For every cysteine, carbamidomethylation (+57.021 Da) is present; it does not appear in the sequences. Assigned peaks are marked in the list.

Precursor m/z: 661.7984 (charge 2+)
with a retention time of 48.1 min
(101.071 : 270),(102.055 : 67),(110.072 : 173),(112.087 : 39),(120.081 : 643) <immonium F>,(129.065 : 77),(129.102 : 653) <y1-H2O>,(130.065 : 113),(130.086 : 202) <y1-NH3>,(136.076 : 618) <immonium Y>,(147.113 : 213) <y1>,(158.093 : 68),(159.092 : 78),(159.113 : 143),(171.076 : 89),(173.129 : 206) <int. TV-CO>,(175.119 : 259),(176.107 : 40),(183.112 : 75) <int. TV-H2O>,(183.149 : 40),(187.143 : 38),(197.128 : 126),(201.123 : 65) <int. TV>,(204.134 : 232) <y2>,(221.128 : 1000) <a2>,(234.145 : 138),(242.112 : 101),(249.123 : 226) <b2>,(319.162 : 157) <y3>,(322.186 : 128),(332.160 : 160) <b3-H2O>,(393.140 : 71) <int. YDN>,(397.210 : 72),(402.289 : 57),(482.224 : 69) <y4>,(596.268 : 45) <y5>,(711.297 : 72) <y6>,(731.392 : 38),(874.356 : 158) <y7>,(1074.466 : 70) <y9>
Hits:
1) TFTVYDNYDGK [secure]
Chemical formula: C60H83N13O21
Precursor error: -0.3 ppm
Matched intensity: 70%
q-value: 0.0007
Observed mass: 1321.582 Da

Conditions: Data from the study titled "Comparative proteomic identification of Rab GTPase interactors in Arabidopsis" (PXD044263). Sample source (organism): Arabidopsis thaliana. Recorded for this sample: strain: Col-0; material: roots; treatment: naphthyl acetic acid; dose: 5 µM; time: 3 days after treatment (17 days growth); medium: 0.3x Murashige and Skoog, 1% sucrose, liquid; extract: anti-GFP co-immunoprecipitation of crosslinked microsomes. The proteins underwent trypsin digestion. Instrument | Q Exactive.